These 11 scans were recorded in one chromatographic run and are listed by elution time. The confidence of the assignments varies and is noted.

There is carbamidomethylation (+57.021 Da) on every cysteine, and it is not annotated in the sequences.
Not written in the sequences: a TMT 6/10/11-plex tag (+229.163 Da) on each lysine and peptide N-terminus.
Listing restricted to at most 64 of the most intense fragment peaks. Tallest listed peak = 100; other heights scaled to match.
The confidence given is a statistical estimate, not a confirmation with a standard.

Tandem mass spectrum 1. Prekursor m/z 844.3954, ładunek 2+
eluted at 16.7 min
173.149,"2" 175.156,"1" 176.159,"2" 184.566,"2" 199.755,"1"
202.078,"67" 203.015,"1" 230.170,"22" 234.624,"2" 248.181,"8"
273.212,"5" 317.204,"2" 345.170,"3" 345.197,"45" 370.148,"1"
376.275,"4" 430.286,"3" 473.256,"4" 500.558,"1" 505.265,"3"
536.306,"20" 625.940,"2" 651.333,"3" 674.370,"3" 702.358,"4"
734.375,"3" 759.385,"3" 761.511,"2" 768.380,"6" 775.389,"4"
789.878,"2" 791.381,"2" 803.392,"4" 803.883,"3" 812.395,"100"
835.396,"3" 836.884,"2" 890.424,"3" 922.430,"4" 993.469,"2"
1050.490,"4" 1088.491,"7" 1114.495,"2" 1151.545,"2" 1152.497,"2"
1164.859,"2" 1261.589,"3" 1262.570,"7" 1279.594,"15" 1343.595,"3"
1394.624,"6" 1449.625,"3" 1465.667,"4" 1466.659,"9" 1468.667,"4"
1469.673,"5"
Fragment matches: 376.275 y1+ +K | 536.306 y2+ +C | 651.333 y3+ +D | 1114.495 y8+ | 1343.595 y10+ +QT | 345.197 b1+ +N[+0.9840] | 473.256 b2+ +Q | 702.358 b5+ +TGA | 759.385 b6+ +G | 890.424 b7+ +M | 734.375 y4-CH4SO+ | 922.430 y6-CH4SO+ | 993.469 y7-CH4SO+ | 1050.490 y8-CH4SO+ | 1151.545 y9-CH4SO+ | 1279.594 y10-CH4SO+ | 1088.491 b9-CH4SO+ | 317.204 a1+ | 674.370 a5+ | 812.395 prec-CH4SO++ | 835.396 prec-H2O++ | 230.170 intact tag
First choice: N[+0.9840]QTGAGMM[+15.9949]DCK
Chance of being right: 95%
Alternatives: none close
Molecular formula: C61[13C]8H116N16[15N]2O24S3
Theoretical neutral mass: 1686.7781 Da
Explained intensity: 60%
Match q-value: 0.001

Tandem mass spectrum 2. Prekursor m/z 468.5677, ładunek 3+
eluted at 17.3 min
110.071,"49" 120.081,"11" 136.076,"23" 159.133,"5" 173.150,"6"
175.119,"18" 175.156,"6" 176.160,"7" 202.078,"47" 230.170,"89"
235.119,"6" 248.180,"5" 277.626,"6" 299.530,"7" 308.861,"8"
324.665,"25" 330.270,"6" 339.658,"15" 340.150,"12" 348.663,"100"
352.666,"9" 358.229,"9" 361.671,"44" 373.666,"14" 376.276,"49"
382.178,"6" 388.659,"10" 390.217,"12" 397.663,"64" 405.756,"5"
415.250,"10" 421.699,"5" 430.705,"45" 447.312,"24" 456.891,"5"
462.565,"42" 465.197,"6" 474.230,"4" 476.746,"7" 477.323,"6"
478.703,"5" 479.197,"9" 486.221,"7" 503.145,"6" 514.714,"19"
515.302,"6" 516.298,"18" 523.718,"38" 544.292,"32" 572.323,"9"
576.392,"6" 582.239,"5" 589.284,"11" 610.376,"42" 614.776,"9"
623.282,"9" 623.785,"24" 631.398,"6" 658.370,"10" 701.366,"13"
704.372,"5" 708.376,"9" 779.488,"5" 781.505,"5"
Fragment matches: 376.276 y1+ +K | 447.312 y2+ +A | 610.376 y3+ +Y | 382.178 y4++ +D[+37.9469] | 430.705 y5++ +P | 358.229 b1+ +Q | 415.250 b2+ +G | 544.292 b3+ +E | 373.666 y4-NH3++ | 421.699 y5-H2O++ | 486.221 y6-H2O++ | 516.298 a3+ | 462.565 prec-H2O+++ | 136.076 imm Y | 230.170 intact tag
First choice: QGEPDYAK, carrying a calcium ion in place of two protons (+37.947 Da) at an undetermined site
Chance of being right: 90%
Alternatives: none close

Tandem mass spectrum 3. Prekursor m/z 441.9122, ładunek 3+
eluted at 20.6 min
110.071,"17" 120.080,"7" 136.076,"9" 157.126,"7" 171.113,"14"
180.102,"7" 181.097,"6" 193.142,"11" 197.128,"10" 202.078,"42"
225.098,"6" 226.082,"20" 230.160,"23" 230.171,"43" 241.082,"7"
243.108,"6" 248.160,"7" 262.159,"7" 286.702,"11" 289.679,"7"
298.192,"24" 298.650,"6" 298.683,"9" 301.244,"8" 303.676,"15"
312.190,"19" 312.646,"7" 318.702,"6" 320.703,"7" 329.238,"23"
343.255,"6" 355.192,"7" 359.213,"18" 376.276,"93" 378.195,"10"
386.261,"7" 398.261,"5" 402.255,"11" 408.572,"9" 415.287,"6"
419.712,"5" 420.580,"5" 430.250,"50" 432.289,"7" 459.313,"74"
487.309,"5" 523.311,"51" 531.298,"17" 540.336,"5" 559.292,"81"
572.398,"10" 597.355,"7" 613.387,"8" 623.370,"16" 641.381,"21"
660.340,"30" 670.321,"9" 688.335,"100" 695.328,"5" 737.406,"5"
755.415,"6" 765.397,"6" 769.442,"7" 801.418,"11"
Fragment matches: 376.276 y1+ +K | 523.311 y2+ +M[+15.9949] | 262.159 y2++ | 318.702 y3++ +L | 359.213 b1+ +E | 430.250 b2+ +A | 559.292 b3+ +E | 688.335 b4+ +E | 801.418 b5+ +L | 459.313 y2-CH4SO+ | 230.160 y2-CH4SO++ | 572.398 y3-CH4SO+ | 286.702 y3-CH4SO++ | 670.321 b4-H2O+ | 402.255 a2+ | 531.298 a3+ | 660.340 a4+ | 420.580 prec-CH4SO+++ | 230.171 intact tag
First choice: EAEELM[+15.9949]K
Chance of being right: 99%
Alternatives: none close
Molecular formula: C51[13C]8H100N10[15N]2O19S
Theoretical neutral mass: 1322.7157 Da
Explained intensity: 59%
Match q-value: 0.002

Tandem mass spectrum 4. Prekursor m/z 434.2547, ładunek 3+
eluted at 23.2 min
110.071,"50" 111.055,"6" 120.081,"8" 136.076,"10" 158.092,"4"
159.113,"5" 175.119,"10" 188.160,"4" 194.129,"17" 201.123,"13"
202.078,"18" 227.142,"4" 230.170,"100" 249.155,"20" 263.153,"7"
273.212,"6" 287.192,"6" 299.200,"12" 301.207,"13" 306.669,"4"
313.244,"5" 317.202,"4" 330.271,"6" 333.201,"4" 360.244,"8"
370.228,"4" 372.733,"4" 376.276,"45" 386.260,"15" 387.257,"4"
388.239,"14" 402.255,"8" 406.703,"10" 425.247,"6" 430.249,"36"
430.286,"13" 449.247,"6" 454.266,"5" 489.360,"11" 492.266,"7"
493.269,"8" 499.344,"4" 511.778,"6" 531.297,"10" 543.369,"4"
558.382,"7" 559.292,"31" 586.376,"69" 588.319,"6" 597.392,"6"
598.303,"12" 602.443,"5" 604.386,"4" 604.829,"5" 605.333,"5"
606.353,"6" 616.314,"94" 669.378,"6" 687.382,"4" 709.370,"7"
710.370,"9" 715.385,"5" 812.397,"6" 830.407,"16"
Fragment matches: 376.276 y1+ +K | 489.360 y2+ +L | 586.376 y3+ +D[-18.0106] | 301.207 b1+ +A | 430.249 b2+ +E | 559.292 b3+ +E | 616.314 b4+ +G | 715.385 b5+ +V | 812.397 b6+ +D[-18.0106] | 492.266 y7-NH3++ | 598.303 b4-H2O+ | 273.212 a1+ | 402.255 a2+ | 531.297 a3+ | 588.319 a4+ | 230.170 intact tag
First choice: AEEGVD[-18.0106]LK
Chance of being right: 90%
Alternatives: none close
Molecular formula: C52[13C]8H99N11[15N]2O18
Theoretical neutral mass: 1299.7440 Da
Explained intensity: 53%
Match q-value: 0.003

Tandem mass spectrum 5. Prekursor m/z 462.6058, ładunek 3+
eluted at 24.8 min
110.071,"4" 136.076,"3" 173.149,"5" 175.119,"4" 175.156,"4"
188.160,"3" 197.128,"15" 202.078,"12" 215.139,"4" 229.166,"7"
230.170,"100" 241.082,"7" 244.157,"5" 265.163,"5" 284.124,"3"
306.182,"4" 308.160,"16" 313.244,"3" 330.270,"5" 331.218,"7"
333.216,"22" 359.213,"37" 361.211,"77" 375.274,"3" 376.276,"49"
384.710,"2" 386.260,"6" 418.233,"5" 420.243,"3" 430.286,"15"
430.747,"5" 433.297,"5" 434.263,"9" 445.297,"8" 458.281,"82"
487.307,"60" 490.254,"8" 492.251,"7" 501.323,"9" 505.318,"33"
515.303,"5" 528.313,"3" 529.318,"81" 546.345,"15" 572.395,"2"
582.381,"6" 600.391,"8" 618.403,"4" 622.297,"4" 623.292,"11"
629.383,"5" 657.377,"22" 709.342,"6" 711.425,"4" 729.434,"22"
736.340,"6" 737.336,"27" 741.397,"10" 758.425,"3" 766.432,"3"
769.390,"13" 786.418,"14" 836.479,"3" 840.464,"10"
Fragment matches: 376.276 y1+ +K | 487.307 y2+ +E[-18.0106] | 244.157 y2++ | 600.391 y3+ +L | 729.434 y4+ +E | 359.213 b1+ +E | 458.281 b2+ +V | 529.318 b3+ +A | 657.377 b4+ +Q | 786.418 b5+ +E | 582.381 y3-H2O+ | 711.425 y4-H2O+ | 840.464 y5-NH3+ | 420.243 y5-H2O++ | 769.390 b5-NH3+ | 331.218 a1+ | 430.286 a2+ | 501.323 a3+ | 629.383 a4+ | 758.425 a5+ | 230.170 intact tag
First choice: EVAQELE[-18.0106]K
Chance of being right: 80%
Alternatives: none close

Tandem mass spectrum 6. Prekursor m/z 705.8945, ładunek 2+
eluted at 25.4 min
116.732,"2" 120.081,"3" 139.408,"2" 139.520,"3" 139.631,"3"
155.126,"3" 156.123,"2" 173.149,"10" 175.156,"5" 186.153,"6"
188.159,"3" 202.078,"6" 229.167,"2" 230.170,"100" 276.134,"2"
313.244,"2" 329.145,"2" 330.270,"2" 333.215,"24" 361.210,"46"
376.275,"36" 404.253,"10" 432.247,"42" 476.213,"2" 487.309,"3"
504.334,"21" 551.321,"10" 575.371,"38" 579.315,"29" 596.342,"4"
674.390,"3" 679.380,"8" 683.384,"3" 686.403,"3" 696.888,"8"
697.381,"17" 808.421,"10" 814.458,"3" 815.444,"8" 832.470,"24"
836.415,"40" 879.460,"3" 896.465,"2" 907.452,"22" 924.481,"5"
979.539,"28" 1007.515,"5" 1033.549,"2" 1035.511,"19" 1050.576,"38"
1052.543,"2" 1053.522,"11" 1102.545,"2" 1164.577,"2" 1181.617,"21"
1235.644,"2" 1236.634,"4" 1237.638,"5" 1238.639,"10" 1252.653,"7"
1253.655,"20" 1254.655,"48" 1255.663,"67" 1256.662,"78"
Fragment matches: 376.275 y1+ +K | 504.334 y2+ +Q | 575.371 y3+ +A | 832.470 y5+ +QE | 979.539 y6+ +F | 1050.576 y7+ +A | 361.210 b1+ +M | 432.247 b2+ +A | 579.315 b3+ +F | 836.415 b5+ +QE | 907.452 b6+ +A | 1035.511 b7+ +Q | 487.309 y2-NH3+ | 686.403 y4-H2O+ | 814.458 y5-H2O+ | 815.444 y5-NH3+ | 1033.549 y7-NH3+ | 333.215 a1+ | 404.253 a2+ | 551.321 a3+ | 808.421 a5+ | 879.460 a6+ | 1007.515 a7+ | 696.888 prec-H2O++ | 697.381 prec-NH3++ | 276.134 int FQ | 329.145 int QEA | 476.213 int AFQE | 120.081 imm F | 230.170 intact tag
First choice: MAFQEAQK
Chance of being right: 99%
Alternatives: none close
Molecular formula: C57[13C]8H105N13[15N]2O17S
Theoretical neutral mass: 1409.7743 Da
Explained intensity: 63%
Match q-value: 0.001

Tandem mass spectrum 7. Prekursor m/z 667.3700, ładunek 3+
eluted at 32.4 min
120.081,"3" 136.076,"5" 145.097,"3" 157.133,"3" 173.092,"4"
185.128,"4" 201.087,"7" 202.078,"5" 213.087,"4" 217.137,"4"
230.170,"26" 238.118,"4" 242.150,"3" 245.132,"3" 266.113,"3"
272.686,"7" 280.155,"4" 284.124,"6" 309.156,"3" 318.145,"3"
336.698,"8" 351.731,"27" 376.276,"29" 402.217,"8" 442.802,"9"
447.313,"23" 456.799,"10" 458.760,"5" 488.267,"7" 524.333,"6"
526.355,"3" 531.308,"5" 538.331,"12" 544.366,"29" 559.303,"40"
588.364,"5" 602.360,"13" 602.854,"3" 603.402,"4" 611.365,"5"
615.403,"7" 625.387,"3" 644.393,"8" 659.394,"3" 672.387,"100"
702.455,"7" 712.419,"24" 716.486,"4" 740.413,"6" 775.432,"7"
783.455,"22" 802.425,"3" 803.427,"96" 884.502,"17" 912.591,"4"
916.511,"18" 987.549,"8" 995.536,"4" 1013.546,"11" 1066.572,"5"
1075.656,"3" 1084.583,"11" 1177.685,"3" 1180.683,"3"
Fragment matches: 376.276 y1+ +K | 447.313 y2+ +A | 544.366 y3+ +P | 272.686 y3++ | 615.403 y4+ +A | 712.419 y5+ +N[-17.0265] | 783.455 y6+ +A | 884.502 y7+ +T | 1013.546 y8+ +E | 1084.583 y9+ +A | 488.267 b3+ +GNS | 559.303 b4+ +A | 672.387 b5+ +L | 803.427 b6+ +M | 916.511 b7+ +I | 987.549 b8+ +A | 526.355 y3-H2O+ | 995.536 y8-H2O+ | 1066.572 y9-H2O+ | 531.308 a4+ | 644.393 a5+ | 775.432 a6+ | 145.097 int TA-CO | 157.133 int AL-CO | 173.092 int TA | 185.128 int AL | 201.087 int AE | 217.137 int LM-CO | 245.132 int LM | 266.113 int N[-17.0265]AP | 230.170 intact tag
First choice: GNSALMIAETAN[-17.0265]APAK
Chance of being right: 75%
Alternatives: none close

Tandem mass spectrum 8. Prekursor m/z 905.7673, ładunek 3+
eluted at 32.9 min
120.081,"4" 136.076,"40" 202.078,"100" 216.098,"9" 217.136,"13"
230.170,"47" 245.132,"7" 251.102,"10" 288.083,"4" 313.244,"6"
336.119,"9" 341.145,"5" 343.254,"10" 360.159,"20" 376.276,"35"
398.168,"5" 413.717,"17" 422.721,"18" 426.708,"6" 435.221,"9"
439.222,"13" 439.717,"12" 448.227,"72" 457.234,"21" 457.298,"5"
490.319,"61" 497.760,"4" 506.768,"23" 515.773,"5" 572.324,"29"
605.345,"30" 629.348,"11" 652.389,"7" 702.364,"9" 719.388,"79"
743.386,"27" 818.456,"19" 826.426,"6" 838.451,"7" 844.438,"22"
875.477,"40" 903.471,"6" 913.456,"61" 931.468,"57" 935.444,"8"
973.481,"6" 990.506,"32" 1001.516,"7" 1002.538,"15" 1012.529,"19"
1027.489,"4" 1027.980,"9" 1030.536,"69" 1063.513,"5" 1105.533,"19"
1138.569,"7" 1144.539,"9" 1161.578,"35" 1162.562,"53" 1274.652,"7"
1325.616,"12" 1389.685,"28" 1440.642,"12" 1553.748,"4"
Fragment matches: 376.276 y1+ +K | 490.319 y2+ +N | 605.345 y3+ +D | 719.388 y4+ +N | 818.456 y5+ +V | 875.477 y6+ +G | 990.506 y7+ +N[+0.9840] | 1105.533 y8+ +D | 1162.562 y9+ +G | 1325.616 y10+ +Y | 1440.642 y11+ +D | 343.254 b1+ +L | 457.298 b2+ +N | 572.324 b3+ +D | 629.348 b4+ +G | 743.386 b5+ +N | 844.438 b6+ +T | 931.468 b7+ +S | 1030.536 b8+ +V | 1161.578 b9+ +M | 1274.652 b10+ +L | 1389.685 b11+ +D | 702.364 y4-NH3+ | 973.481 y7-NH3+ | 826.426 b6-H2O+ | 913.456 b7-H2O+ | 1012.529 b8-H2O+ | 903.471 a7+ | 1002.538 a8+ | 216.098 int NT | 217.136 int ML-CO | 245.132 int ML | 288.083 int GDN[+0.9840] | 336.119 int DYG | 360.159 int MLD | 136.076 imm Y | 230.170 intact tag
First choice: LNDGNTSVMLDYGDN[+0.9840]GVNDNK at M+1
Chance of being right: 90%
Alternatives: none close
Molecular formula: C107[13C]8H182N28[15N]2O43S
Theoretical neutral mass: 2713.2907 Da
Explained intensity: 71%
Source protein: Uncharacterized protein (EU348_02320, A0A411DIA5)

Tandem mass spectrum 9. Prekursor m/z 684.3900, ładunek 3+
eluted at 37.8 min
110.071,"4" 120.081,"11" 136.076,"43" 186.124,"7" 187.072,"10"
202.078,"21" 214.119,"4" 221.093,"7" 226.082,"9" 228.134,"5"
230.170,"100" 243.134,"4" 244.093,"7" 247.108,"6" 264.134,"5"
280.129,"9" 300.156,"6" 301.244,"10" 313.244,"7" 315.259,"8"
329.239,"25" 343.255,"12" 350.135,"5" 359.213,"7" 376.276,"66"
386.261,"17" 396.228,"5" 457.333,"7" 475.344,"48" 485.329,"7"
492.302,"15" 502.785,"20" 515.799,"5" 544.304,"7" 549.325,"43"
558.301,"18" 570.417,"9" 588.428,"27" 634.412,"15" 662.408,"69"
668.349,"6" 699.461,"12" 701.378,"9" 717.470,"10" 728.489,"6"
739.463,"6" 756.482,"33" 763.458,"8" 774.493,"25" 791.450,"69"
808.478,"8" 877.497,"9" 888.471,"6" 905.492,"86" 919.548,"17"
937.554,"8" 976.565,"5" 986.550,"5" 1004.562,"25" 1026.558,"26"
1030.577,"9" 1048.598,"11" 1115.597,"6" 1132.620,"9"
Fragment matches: none
First choice: unidentified

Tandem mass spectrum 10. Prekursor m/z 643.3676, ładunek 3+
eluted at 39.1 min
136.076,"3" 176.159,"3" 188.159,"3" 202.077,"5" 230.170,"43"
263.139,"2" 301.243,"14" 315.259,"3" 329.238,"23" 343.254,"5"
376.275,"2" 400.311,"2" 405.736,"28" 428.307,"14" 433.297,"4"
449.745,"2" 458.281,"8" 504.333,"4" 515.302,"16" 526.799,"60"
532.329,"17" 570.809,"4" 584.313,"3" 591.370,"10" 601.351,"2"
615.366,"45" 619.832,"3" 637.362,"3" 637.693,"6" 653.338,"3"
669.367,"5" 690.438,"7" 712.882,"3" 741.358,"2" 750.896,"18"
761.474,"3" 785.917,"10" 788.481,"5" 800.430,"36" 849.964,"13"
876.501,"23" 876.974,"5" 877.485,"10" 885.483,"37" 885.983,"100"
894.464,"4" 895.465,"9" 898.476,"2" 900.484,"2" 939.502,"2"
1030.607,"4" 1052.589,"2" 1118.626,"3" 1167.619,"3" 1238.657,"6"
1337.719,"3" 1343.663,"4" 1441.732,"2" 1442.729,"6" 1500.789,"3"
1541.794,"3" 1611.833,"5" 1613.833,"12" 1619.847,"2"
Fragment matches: 376.275 y1+ +K | 433.297 y2+ +G | 504.333 y3+ +A | 788.481 y6+ +GLN | 939.502 y7+ +E[+21.9819] | 1052.589 y8+ +L | 526.799 y8++ | 1167.619 y9+ +D | 584.313 y9++ | 1238.657 y10+ +A | 619.832 y10++ | 1337.719 y11+ +V | 669.367 y11++ | 1500.789 y12+ +Y | 750.896 y12++ | 800.430 y13++ +V | 329.238 b1+ +V | 428.307 b2+ +V | 591.370 b3+ +Y | 690.438 b4+ +V | 761.474 b5+ +A | 876.501 b6+ +D | 601.351 y4-NH3+ | 301.243 a1+ | 400.311 a2+ | 637.362 prec-H2O+++ | 637.693 prec-NH3+++ | 136.076 imm Y | 230.170 intact tag
First choice: VVYVADLEGLNAGK, carrying a sodium ion in place of a proton (+21.982 Da) at an undetermined site
Chance of being right: 90%
Alternatives: none close

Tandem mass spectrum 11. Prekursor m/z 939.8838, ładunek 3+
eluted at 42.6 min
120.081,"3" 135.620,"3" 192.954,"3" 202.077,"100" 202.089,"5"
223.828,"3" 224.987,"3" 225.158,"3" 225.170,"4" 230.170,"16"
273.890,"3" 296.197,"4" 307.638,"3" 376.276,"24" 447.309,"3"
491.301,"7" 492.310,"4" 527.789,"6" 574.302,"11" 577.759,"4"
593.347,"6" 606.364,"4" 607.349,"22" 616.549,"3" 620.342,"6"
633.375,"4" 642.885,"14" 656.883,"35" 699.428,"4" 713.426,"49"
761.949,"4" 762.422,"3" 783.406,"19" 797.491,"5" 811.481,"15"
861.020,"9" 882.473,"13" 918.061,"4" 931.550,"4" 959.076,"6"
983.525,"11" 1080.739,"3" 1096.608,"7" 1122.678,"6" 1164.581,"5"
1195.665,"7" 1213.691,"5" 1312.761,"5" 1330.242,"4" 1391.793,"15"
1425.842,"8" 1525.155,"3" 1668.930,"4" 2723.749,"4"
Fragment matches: 376.276 y1+ +K | 491.301 y2+ +D | 620.342 y3+ +E | 783.406 y4+ +Y | 882.473 y5+ +V | 983.525 y6+ +T | 1096.608 y7+ +I | 1195.665 y8+ +V | 1391.793 y10+ +PV | 574.302 b3+ +TQD | 931.550 b4+ +K | 1213.691 b7+ +PGQ | 607.349 b7++ | 1312.761 b8+ +V | 656.883 b8++ | 1425.842 b9+ +L | 713.426 b9++ | 761.949 b10++ +P | 811.481 b11++ +V | 861.020 b12++ +V | 959.076 b14-H2O++ | 296.197 int PVV | 230.170 intact tag
First choice: TQDKPGQVLPVVITVYEDK at M+1
Chance of being right: 99%
Alternatives: none close
Molecular formula: C120[13C]12H217N26[15N]3O37
Theoretical neutral mass: 2815.6304 Da
Explained intensity: 57%
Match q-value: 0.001

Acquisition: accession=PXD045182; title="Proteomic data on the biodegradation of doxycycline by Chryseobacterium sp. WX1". This one is from Chryseobacterium sp. P567. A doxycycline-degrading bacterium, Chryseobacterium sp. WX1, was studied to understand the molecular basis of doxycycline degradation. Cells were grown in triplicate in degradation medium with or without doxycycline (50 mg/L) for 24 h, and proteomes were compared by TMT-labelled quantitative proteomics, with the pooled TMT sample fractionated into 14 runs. Sample details: strain: WX1; material: cells; time: 24 h; medium: doxycycline degradation medium. Cleavage enzyme: trypsin. Mass spectrometer Orbitrap Exploris 480, fragmentation HCD.